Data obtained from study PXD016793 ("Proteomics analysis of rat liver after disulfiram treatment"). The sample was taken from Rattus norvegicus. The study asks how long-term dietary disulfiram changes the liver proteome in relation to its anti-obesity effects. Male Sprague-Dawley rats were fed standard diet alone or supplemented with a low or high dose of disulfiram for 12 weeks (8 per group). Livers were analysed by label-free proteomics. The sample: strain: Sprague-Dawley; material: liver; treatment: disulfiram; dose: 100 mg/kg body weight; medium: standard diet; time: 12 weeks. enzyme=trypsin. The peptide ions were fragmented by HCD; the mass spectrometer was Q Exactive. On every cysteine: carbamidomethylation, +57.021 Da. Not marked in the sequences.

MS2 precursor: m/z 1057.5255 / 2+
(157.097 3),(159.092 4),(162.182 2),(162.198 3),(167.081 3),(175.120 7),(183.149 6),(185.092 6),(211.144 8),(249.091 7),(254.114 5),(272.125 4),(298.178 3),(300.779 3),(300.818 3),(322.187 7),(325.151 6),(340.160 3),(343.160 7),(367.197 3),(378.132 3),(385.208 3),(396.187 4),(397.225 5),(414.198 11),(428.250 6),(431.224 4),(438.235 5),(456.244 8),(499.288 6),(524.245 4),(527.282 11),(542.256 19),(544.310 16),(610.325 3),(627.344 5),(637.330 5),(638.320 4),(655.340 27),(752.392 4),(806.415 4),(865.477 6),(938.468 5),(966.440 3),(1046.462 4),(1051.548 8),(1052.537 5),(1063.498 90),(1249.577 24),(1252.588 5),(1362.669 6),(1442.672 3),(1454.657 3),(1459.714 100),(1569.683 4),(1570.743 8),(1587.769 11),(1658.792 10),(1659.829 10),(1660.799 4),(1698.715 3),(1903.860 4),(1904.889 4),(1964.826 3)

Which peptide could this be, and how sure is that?
LPSSAAQPLWPCGGQIEFR [0.99]

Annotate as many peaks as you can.
1459.714 y12 | 1063.498 y9 | 655.340 b7 | 1249.577 y10 | 542.256 internal-PSSAAQ | 1587.769 y13 | 414.198 internal-PSSAA | 527.282 b6 | 1051.548 b10 | 1570.743 y13-NH3 | 211.144 b2 | 456.244 b5 | 343.160 internal-PSSA | 175.120 y1 | 322.187 y2 | 183.149 a2 | 499.288 a6 | 185.092 internal-PS | 1362.669 y11 | 865.477 b9 | 428.250 a5 | 438.235 b5-H2O | 627.344 a7 | 254.114 internal-PSS-H2O | 637.330 b7-H2O | 397.225 internal-PLW | 806.415 y7 | 272.125 internal-PSS | 159.092 imm. W | 1046.462 y9-NH3 | 752.392 b8 | 638.320 b7-NH3 | 966.440 y8 | 298.178 b3 | 157.097 internal-PS-CO | 167.081 internal-PS-H2O | 385.208 b4 | 367.197 b4-H2O

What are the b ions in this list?
b2, b3, b4, b5, b6, b7, b8, b9 and b10.

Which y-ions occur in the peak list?
y1, y2, y7, y8, y9, y10, y11, y12 and y13.

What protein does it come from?
ATP-binding cassette sub-family C member 6 (Abcc6, O88269), residues 1249 to 1267.

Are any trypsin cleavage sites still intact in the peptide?
No, none.